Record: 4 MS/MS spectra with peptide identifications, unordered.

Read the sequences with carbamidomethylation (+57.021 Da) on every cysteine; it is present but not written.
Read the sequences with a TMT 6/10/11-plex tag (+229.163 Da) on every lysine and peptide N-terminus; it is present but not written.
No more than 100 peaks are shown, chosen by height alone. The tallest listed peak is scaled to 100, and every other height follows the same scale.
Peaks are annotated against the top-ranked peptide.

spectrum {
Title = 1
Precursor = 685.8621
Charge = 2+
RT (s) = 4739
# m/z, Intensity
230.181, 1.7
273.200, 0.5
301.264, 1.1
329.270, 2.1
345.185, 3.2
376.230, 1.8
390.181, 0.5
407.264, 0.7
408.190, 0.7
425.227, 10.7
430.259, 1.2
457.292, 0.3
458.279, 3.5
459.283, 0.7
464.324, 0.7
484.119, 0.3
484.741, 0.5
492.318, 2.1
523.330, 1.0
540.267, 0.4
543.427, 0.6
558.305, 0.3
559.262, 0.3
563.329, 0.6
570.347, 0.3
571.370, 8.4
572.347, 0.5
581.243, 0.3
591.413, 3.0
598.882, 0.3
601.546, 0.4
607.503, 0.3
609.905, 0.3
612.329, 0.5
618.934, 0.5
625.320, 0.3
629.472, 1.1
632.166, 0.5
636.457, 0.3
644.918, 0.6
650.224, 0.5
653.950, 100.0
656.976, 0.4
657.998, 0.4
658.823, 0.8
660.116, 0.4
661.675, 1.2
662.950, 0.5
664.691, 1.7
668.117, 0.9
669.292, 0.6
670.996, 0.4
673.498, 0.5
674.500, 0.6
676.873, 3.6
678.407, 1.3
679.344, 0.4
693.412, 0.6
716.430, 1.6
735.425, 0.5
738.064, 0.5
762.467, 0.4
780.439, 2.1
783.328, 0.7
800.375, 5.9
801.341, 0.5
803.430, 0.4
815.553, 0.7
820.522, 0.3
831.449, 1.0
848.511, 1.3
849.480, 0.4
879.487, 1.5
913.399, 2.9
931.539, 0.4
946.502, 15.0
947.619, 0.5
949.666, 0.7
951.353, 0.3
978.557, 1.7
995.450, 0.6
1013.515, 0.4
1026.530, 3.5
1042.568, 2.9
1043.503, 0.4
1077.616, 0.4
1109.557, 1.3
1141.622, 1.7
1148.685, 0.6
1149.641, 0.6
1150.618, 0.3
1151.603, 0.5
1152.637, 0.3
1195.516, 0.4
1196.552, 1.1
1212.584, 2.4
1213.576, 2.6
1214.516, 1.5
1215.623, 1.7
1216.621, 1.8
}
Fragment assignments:
ion	m/z
y3 +YSR	425.227
y6 +PYD	800.375
y8 +IL	1026.530
b1 +D	345.185
b2 +I	458.279
b3 +L	571.370
b5 +PY	831.449
b6 +D	946.502
b7 +Y	1109.557
y3-NH3	408.190
y6-NH3	783.328
p-H2O++	676.873
b2 iso1	459.283
Assignment: DILPYDYSR
P(correct): 99%
Another precursor seems to contribute: VYVSGLM[+15.9949]K, charge 2, m/z 685.91; its peaks: b4 678.407, y4 693.412, b5 735.425, y5 780.439, b6 848.511, y7 1042.568

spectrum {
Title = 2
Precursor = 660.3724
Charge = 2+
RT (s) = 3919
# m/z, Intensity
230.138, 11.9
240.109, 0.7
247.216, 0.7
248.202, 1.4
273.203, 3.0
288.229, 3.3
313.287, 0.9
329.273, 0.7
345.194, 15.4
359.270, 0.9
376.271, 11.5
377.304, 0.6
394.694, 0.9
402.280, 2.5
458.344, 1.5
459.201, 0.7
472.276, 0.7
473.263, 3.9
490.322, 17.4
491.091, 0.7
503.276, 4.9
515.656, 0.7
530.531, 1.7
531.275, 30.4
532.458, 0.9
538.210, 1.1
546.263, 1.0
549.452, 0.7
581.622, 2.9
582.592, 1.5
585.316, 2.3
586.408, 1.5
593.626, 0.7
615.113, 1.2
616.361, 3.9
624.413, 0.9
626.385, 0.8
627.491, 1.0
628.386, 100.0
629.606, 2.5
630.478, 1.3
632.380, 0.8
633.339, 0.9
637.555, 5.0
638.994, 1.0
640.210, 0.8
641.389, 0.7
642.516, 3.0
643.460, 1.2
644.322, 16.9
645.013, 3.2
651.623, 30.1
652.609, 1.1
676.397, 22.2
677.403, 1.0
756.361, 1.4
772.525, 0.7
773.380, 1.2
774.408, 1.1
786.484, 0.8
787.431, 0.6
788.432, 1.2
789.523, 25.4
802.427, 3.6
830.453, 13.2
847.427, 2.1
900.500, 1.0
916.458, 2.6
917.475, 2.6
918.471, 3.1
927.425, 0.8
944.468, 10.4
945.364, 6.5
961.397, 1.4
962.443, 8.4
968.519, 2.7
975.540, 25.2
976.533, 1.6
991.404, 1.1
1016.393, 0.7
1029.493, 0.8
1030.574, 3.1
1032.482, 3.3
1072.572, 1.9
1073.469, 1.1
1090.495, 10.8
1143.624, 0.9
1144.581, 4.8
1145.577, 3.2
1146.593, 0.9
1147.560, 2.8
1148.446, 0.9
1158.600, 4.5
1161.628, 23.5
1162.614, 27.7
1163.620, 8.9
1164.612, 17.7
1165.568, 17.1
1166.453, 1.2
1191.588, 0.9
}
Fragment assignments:
ion	m/z
y1 +K	376.271
y2 +N	490.322
y3 +W	676.397
y6 +GEL	975.540
b1 +D	345.194
b3 +GE	531.275
b4 +L	644.322
b5 +W	830.453
b6 +N	944.468
y5-H2O	900.500
b6-NH3	927.425
a3	503.276
a5	802.427
y3 iso1	677.403
y6 iso1	976.533
Assignment: DGELWNK
P(correct): 99%

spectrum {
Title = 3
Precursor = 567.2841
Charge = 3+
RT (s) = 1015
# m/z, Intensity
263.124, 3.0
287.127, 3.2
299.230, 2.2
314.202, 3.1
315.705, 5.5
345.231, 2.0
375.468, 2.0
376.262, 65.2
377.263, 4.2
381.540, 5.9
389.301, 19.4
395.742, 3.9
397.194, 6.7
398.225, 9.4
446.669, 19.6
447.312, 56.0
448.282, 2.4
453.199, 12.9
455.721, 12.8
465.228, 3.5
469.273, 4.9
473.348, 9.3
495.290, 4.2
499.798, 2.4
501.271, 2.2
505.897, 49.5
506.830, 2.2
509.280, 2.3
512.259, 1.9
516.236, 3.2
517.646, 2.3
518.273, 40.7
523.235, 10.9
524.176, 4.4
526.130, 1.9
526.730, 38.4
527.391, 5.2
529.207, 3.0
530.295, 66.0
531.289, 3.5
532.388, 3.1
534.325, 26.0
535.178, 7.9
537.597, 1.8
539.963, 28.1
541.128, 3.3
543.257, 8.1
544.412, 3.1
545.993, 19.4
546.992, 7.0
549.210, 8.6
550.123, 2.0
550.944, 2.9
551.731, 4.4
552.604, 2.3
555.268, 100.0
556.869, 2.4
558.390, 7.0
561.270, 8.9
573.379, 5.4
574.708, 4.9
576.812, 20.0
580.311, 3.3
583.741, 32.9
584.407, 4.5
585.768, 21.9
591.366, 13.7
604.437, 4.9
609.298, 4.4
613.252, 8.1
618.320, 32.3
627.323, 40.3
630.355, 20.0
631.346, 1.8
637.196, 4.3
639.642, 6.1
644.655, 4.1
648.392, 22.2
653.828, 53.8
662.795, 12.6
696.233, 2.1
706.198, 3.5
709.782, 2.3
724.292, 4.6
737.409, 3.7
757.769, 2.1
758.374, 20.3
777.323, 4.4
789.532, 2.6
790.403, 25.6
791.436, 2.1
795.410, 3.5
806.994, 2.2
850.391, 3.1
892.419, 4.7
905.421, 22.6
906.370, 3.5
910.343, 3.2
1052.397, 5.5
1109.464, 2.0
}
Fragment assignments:
ion	m/z
y1 +K	376.262
y2 +A	447.312
y3 +S	534.325
y4 +G	591.366
y5 +G	648.392
y6 +M[+15.9949]	795.410
y6++	398.225
y7++ +D	455.721
y9++ +PY	585.768
b3 +DGQ	530.295
b4 +P	627.323
b5 +Y	790.403
b6 +D	905.421
b8 +M[+15.9949]G	1109.464
y5-H2O	630.355
y5-NH3	631.346
y7-H2O	892.419
b3-H2O	512.259
b4-H2O	609.298
p-H2O+++	561.270
y1 iso1	377.263
b3 iso1	531.289
Assignment: DGQPYDM[+15.9949]GGSAK
P(correct): 99%

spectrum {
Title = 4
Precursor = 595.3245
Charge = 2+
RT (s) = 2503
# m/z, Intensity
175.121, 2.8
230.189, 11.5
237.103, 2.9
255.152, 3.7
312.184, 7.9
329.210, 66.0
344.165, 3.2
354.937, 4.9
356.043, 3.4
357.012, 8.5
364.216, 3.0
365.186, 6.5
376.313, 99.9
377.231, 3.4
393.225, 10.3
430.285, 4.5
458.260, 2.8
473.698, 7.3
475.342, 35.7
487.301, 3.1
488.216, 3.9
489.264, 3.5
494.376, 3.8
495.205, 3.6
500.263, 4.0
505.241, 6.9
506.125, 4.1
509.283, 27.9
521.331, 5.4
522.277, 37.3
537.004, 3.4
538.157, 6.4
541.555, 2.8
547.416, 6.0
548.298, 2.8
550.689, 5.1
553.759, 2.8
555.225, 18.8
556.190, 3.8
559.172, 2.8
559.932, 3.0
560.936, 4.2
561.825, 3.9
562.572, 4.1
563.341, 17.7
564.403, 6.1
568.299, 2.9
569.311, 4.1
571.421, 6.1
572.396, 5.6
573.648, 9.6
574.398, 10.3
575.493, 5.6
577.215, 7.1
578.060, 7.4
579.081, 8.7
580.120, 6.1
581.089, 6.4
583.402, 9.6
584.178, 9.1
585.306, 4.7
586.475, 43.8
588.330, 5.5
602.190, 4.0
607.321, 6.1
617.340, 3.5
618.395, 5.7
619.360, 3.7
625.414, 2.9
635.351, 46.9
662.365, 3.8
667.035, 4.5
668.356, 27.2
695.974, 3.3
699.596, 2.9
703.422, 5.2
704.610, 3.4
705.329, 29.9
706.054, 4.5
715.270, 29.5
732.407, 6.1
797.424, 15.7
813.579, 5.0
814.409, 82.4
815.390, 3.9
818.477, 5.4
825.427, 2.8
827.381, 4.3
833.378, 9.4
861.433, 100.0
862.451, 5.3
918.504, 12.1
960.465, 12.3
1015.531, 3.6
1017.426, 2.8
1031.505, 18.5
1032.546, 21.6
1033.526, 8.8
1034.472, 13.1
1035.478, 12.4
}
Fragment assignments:
ion	m/z
y1 +R	175.121
y6	668.356
y7 +E	797.424
b1 +Y	393.225
b2 +E	522.277
b3 +I	635.351
b4 +P	732.407
b5 +E	861.433
b6 +G	918.504
b7 +P	1015.531
y2-NH3	255.152
b3-H2O	617.340
b5 iso1	862.451
Assignment: YEIPEGPR
P(correct): 99%

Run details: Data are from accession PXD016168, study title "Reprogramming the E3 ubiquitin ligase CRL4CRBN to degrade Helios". Material from Homo sapiens was analysed. Peptides were generated by digestion with trypsin. The instrument in this experiment was Orbitrap Fusion Lumos; ions were fragmented by CID.